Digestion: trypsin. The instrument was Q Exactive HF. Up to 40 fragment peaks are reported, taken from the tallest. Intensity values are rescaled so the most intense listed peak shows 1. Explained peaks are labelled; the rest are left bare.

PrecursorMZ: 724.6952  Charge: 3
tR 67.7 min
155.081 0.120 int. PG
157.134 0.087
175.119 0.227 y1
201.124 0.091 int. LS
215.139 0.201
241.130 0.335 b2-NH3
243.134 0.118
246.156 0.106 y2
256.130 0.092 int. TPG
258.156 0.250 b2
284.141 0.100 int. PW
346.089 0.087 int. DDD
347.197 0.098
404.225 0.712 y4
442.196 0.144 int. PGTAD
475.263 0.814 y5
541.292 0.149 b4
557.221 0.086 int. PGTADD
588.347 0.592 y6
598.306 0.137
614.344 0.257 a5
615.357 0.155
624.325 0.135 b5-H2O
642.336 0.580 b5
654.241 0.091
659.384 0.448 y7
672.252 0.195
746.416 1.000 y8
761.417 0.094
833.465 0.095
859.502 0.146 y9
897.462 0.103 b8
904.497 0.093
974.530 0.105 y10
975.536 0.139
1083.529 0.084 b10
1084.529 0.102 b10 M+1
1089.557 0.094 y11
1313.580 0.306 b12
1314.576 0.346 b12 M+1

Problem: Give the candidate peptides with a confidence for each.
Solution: TRPWTPGTADDDLSALAGTAR
Est. probability: 99%